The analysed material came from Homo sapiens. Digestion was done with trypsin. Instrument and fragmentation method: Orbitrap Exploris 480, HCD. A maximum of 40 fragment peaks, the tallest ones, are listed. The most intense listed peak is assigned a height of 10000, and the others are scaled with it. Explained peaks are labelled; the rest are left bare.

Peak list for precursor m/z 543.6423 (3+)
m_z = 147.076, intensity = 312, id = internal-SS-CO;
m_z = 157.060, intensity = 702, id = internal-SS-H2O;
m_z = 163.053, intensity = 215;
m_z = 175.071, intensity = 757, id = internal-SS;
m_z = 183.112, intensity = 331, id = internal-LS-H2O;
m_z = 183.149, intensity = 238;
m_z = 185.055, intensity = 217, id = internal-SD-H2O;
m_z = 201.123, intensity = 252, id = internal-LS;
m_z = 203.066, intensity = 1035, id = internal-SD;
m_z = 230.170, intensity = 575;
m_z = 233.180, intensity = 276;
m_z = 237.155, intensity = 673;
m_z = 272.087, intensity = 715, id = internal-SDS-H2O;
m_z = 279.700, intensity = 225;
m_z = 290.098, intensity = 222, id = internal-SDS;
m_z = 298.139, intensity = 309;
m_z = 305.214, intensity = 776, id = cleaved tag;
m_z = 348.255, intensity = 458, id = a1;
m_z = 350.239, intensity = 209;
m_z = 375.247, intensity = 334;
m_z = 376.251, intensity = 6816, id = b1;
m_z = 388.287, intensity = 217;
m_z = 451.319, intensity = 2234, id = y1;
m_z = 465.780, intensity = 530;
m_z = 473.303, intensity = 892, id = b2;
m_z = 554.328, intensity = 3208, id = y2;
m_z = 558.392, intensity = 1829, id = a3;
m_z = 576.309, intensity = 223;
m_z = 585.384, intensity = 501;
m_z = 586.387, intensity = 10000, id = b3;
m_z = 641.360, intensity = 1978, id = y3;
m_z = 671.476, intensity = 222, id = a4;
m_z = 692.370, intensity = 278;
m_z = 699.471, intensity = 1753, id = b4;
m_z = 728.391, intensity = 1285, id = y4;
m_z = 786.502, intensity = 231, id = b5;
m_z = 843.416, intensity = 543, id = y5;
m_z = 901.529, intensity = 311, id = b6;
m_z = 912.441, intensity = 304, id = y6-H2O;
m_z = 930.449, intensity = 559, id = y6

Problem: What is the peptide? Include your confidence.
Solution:
1. [TMTpro]-APILSDSSCK[TMTpro] (0.99)

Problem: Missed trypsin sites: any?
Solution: Zero.